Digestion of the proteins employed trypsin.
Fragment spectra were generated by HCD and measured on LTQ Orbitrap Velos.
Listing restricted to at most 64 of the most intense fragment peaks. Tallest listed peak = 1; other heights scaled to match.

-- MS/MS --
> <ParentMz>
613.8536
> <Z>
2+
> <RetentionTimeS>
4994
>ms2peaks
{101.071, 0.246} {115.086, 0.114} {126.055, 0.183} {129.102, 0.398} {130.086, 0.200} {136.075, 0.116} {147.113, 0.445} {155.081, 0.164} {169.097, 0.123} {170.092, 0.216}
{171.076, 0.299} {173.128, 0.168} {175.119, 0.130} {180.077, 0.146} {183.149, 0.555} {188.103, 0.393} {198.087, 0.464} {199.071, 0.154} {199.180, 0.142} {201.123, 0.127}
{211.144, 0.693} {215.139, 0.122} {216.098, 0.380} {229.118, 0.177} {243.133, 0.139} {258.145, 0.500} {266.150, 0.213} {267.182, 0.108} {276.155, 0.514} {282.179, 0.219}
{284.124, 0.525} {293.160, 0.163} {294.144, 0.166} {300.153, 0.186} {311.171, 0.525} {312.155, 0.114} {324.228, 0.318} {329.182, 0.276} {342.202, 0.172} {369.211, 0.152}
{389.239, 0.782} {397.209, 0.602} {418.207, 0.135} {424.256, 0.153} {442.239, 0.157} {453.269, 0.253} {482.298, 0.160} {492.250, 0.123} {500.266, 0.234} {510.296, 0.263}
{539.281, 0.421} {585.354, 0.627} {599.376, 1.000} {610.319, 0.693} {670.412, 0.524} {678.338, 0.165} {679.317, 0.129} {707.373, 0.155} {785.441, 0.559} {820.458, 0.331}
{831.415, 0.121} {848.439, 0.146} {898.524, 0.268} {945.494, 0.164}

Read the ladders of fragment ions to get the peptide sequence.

Precursor m/z 613.8536, charge 2+, neutral mass 1225.693 Da.

y ions, from the C-terminus, starting at water plus a proton (19.018):
y1 147.113: +128.095 = K
y2 276.155: +129.042 = E
y3 389.239: +113.084 = L/I
y5 599.376: +210.137 = a gap that may be L/I + P (this step gives no order)
y6 670.412: +71.036 = A
y7 785.441: +115.029 = D
y8 898.524: +113.083 = L/I
Delta (MH+ - last y): 328.18 = a gap, left open

b ions in order from the N-terminus, measured from a proton (1.007):
b2 216.098: +215.091 = a gap that may be N + T, or Q + S (this step gives no order)
b3 329.182: +113.084 = L/I

These steps get as far as {215.091}LLDA{210.137}LEK, leaving the gaps open. L stands for leucine or isoleucine, which have the same mass.

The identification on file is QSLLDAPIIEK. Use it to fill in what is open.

215.091 Da is QS, whose residues add up to 215.091.
210.137 Da is PI, whose residues add up to 210.137.
Whole peptide: calculated 1225.692 Da, measured 1225.693.

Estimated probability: 99%
Matched peaks: a1 (101.071) | y1-H2O (129.102) | y1-NH3 (130.086) | y1 (147.113) | int(AP) (169.097) | int(SL-CO) (173.128) | int(PI-CO) (183.149) | a2 (188.103) | b2-H2O (198.087) | b2-NH3 (199.071) | int(SL) (201.123) | int(PI) (211.144) | int(IE-CO) (215.139) | b2 (216.098) | int(LD) (229.118) | int(IE) (243.133) | y2-H2O (258.145) | y2 (276.155) | int(API) (282.179) | int(DAP) (284.124) | int(LDA) (300.153) | b3-H2O (311.171) | b3-NH3 (312.155) | int(PII) (324.228) | b3 (329.182) | int(LLD) (342.202) | y3 (389.239) | int(LDAP) (397.209) | b4-H2O (424.256) | int(PIIE) (453.269) | b5-H2O (539.281) | y5 (599.376) | b6-H2O (610.319) | y6 (670.412) | b7-H2O (707.373) | y7 (785.441) | b8-H2O (820.458) | y8 (898.524)